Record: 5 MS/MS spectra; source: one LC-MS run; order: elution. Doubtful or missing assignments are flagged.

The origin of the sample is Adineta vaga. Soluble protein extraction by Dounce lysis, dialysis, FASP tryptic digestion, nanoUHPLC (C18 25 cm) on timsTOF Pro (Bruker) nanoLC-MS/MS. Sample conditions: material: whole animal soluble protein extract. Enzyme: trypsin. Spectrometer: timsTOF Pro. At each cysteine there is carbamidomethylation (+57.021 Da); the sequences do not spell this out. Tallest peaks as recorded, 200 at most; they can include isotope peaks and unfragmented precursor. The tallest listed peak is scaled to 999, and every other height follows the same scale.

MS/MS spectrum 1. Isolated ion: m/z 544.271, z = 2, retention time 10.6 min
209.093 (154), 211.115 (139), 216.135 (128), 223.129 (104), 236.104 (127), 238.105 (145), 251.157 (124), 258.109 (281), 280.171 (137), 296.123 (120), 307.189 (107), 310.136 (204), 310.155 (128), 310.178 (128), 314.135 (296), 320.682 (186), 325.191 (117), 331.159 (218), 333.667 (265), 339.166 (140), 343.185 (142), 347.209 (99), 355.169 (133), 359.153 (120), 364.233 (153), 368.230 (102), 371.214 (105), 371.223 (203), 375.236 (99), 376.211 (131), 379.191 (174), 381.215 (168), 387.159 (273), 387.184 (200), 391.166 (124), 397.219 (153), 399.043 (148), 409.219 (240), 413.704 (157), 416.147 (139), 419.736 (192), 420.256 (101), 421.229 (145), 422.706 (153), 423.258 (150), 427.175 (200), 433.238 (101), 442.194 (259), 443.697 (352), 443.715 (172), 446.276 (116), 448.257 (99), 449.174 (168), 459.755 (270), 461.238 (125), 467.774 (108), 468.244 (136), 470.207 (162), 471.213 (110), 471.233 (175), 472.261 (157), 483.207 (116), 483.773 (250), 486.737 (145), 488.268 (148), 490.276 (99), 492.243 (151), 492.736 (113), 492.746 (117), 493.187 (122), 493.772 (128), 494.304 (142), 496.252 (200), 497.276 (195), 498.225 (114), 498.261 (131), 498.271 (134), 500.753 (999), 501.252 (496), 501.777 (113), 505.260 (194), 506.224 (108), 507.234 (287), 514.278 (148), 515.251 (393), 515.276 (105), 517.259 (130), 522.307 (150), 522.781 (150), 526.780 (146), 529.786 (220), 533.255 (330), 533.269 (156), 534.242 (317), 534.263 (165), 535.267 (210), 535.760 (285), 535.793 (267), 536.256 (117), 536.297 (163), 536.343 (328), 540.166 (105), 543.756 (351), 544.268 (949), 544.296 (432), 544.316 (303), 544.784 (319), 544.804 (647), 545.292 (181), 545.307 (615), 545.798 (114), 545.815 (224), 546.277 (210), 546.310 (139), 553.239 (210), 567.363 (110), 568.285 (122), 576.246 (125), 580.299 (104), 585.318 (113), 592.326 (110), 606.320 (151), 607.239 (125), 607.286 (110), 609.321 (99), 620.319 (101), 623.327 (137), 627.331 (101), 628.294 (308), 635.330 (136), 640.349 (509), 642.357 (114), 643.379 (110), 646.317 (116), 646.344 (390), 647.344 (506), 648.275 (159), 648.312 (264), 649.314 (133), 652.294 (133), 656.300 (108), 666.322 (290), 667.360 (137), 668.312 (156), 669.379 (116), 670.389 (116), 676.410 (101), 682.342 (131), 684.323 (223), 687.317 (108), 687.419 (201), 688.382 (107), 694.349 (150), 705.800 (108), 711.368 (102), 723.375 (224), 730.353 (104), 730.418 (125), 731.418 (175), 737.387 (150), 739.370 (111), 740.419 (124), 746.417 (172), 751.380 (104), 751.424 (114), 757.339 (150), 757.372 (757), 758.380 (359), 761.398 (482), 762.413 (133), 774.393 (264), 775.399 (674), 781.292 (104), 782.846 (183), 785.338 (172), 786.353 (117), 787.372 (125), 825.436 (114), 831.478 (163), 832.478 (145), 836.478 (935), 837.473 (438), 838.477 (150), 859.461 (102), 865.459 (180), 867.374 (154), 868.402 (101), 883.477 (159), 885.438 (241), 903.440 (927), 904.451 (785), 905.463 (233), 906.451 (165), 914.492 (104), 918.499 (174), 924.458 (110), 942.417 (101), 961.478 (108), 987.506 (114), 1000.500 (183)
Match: SPEQLEQEK (confidence 85%); something unlisted (confidence 15%)
Modified residues: none | Chemical formula: C45H74N12O19 | Monoisotopic mass: 1086.5193 Da | Share of listed intensity explained: 24%
Assignments:
ion	m/z
b3-18	296.123
b3	314.135
y6-17^2	379.191
y3-17	387.184
b4	442.194
y7-17^2	443.715
int PEQL	468.244
y8-17^2	492.243
y8-17^2 isotope	492.746
y8^2	500.753
y8^2 isotope	501.252
y4-18	515.251
y4	533.255
y4 isotope	534.263
p-18^2	535.267
p-17^2	535.760
p^2	544.268
y5	646.344
b6	684.323
y6-17	757.372
y6-17 isotope	758.380
y6	774.393
y7-18	885.438
y7	903.440
y7 isotope	904.451
y8	1000.500

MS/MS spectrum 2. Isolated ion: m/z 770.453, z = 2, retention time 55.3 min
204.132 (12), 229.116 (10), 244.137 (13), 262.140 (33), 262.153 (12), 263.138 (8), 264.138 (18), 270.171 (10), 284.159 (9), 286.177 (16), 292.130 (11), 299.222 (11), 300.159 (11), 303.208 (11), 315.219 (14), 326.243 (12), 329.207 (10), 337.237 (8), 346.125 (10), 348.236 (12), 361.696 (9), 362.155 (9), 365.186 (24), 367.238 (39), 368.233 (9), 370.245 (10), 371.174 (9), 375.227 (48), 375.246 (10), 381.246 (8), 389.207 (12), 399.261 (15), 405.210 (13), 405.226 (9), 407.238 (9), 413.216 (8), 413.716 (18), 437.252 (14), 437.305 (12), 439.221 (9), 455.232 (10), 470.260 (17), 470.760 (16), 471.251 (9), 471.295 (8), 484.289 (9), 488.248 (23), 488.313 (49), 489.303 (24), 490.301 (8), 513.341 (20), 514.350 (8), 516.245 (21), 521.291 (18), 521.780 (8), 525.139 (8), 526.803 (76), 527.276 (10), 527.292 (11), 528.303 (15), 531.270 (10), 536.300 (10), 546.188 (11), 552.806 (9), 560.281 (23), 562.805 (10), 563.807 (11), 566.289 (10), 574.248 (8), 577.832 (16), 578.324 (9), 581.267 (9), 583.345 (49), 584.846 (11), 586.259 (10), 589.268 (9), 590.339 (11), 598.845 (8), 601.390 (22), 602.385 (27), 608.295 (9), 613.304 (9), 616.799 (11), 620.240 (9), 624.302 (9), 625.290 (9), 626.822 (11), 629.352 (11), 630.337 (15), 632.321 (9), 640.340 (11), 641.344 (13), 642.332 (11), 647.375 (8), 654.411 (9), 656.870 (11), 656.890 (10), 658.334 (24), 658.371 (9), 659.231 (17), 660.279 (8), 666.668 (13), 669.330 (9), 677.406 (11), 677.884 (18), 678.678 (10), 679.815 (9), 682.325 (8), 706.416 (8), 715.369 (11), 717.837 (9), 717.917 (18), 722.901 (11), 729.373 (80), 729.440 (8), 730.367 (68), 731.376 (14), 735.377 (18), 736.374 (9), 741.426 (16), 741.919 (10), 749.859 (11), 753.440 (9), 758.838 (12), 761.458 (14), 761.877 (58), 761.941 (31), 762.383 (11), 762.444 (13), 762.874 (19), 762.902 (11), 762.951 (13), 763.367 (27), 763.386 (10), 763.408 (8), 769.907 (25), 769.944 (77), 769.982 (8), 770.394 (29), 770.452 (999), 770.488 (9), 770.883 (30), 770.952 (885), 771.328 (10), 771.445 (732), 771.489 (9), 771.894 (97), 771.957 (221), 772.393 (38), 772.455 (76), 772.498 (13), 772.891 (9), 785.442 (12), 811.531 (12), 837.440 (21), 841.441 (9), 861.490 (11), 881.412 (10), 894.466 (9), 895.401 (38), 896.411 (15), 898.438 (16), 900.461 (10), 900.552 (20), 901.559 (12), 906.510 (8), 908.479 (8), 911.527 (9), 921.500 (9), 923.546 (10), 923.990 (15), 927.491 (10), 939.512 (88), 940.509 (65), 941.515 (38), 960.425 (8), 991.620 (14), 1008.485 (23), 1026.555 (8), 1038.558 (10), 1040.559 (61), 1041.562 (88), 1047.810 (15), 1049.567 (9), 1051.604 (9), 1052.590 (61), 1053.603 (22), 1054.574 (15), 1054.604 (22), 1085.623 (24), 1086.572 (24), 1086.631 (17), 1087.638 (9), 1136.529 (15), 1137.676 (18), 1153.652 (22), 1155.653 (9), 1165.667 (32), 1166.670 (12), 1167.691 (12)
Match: RPVSSMAPLIIIDK (confidence 90%)
Modified residues: none | Chemical formula: C69H122N18O19S | Monoisotopic mass: 1538.8854 Da | Share of listed intensity explained: 44%
Assignments:
ion	m/z
y2	262.140
int PVS	284.159
b7^2	365.186
y3	375.227
b8-17^2	405.210
b8^2	413.716
b9^2	470.260
b9^2 isotope	470.760
y4	488.313
b10^2	526.803
b5	527.292
b11^2	583.345
y5	601.390
a6	630.337
b6	658.334
b7	729.373
p-18^2	761.458
p-17^2	761.941
p-17^2 isotope	762.444
p-17^2 2nd isotope	762.951
p^2	770.452
p^2 isotope	770.952
y7	811.531
b9-18	921.500
b9	939.512
b9 isotope	940.509
b9 2nd isotope	941.515
b10	1052.590
a11	1137.676
b11	1165.667
b11 isotope	1166.670

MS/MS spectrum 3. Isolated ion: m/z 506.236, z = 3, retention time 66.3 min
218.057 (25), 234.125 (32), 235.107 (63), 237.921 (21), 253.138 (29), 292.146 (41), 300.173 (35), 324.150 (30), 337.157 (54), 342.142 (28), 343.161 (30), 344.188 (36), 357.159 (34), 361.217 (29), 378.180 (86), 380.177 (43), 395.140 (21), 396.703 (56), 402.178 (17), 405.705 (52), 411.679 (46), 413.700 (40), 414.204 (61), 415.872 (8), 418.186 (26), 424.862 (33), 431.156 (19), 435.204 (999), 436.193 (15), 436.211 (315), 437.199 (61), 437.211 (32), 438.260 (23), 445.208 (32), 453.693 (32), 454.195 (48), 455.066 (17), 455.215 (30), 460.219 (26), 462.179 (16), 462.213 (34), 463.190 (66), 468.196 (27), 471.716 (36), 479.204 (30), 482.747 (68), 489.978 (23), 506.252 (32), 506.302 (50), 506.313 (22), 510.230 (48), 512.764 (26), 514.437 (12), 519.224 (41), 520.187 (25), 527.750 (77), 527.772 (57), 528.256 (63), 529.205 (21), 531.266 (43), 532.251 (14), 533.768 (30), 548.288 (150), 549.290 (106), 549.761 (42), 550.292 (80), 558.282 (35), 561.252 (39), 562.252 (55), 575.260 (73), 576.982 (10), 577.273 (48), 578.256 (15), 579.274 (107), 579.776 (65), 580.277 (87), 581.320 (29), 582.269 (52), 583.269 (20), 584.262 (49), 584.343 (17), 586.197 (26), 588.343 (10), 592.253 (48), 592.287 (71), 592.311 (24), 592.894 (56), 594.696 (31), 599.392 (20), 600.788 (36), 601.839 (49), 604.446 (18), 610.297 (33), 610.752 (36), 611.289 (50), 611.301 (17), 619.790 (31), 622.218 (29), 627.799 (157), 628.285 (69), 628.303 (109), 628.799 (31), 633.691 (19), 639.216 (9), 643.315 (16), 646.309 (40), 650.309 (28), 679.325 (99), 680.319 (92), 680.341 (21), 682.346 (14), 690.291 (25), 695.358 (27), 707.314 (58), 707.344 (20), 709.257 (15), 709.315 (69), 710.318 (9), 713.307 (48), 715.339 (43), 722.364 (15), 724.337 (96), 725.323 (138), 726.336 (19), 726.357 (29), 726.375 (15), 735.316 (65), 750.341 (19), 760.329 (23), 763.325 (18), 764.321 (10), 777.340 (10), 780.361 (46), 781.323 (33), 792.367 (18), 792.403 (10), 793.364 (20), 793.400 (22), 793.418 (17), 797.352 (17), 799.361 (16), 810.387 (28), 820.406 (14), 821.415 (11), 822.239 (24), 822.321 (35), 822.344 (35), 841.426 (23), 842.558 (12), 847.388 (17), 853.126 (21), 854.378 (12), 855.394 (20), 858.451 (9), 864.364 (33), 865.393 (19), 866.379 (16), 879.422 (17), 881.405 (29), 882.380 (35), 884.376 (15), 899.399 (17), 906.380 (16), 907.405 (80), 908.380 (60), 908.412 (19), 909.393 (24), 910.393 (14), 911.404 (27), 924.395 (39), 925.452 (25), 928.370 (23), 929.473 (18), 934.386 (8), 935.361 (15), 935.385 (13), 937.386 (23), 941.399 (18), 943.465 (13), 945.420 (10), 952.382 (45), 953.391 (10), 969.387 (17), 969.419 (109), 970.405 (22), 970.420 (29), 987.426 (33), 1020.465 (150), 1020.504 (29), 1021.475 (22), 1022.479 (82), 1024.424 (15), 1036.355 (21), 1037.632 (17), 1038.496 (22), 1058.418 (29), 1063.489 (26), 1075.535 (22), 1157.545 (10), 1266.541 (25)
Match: unassigned

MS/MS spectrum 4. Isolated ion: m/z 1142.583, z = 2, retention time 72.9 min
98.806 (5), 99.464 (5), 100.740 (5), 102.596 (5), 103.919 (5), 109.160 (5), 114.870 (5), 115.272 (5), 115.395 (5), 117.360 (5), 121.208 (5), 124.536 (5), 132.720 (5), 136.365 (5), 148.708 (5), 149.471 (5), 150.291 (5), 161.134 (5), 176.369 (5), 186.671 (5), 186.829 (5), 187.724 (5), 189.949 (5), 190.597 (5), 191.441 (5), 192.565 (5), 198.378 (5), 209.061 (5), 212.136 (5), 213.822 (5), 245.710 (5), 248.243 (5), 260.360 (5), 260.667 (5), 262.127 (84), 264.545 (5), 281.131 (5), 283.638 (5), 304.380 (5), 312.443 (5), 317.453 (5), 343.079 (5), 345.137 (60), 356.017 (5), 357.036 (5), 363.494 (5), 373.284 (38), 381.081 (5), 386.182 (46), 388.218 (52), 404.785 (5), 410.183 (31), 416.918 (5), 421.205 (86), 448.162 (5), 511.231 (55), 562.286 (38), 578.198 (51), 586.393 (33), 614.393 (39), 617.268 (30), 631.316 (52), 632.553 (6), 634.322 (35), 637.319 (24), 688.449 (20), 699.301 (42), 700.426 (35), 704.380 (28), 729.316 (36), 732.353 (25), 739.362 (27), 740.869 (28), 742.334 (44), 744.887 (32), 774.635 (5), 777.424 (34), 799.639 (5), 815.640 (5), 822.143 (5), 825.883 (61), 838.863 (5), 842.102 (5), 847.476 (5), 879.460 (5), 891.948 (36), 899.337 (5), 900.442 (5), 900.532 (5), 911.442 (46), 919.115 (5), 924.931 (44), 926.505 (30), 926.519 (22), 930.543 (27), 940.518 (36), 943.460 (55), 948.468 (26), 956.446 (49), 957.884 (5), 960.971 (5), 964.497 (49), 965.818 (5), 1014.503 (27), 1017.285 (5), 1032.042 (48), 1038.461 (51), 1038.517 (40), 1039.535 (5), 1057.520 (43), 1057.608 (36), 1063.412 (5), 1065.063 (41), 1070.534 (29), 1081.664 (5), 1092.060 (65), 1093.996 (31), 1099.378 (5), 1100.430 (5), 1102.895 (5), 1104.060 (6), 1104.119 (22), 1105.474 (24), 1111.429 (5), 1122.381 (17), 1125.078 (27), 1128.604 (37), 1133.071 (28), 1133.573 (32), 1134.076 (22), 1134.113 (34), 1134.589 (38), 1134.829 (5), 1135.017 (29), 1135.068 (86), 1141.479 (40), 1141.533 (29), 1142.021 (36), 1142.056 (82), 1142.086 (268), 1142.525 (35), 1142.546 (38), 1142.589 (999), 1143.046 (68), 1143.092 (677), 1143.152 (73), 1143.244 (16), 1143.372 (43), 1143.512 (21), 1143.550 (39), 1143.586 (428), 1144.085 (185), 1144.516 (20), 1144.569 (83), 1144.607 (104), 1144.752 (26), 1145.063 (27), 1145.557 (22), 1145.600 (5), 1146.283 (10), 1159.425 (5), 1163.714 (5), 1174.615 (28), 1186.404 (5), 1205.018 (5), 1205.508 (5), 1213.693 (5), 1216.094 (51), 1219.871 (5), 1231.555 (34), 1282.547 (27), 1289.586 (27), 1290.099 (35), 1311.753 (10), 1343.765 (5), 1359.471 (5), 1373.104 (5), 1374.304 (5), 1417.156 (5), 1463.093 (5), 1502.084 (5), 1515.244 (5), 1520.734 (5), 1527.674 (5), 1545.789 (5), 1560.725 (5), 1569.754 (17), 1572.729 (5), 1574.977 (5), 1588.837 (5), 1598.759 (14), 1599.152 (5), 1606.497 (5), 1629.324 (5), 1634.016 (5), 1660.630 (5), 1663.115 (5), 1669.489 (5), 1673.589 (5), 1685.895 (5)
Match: none found

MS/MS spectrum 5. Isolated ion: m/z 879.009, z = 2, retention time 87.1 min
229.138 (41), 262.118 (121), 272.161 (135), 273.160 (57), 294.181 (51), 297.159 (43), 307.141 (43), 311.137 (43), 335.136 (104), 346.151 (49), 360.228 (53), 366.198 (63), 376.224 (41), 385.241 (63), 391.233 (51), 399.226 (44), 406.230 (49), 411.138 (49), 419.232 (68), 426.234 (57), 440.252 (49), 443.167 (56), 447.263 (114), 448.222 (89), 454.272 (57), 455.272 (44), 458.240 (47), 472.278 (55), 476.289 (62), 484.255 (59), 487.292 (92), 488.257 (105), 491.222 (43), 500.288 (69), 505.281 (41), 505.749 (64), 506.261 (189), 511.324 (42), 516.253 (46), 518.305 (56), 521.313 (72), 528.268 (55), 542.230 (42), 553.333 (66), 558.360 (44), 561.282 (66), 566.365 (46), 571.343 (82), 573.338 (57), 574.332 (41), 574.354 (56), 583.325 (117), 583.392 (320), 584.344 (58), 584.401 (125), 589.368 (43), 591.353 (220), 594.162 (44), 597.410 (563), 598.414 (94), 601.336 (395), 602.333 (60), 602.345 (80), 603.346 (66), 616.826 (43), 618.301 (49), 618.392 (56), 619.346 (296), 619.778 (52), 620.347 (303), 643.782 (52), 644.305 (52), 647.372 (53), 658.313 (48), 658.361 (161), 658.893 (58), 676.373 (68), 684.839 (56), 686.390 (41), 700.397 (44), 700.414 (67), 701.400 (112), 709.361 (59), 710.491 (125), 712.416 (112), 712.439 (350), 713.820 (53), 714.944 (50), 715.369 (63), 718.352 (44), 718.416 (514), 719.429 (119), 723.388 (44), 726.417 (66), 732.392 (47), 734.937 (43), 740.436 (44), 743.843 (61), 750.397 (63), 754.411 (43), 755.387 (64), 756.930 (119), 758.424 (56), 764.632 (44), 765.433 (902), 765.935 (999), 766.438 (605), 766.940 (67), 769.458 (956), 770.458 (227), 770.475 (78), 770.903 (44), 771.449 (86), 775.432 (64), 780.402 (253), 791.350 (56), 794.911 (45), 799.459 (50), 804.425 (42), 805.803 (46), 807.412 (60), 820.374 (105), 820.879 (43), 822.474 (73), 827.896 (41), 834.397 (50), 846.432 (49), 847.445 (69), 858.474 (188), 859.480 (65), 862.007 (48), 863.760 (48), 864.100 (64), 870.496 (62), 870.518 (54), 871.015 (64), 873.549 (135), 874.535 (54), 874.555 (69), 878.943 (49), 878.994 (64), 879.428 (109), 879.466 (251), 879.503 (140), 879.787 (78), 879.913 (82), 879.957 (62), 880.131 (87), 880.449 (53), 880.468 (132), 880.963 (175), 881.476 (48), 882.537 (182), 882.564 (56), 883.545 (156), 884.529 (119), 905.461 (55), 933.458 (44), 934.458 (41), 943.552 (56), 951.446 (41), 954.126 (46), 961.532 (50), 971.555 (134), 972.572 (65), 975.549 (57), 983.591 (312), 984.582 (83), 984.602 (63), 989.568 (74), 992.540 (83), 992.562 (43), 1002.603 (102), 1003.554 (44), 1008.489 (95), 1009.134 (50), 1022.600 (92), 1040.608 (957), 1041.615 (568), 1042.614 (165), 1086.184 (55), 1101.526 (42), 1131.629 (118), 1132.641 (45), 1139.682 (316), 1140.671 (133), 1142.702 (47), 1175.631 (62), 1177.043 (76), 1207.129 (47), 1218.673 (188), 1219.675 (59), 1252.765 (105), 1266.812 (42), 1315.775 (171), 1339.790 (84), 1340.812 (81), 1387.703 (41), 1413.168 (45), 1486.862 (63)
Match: no reliable match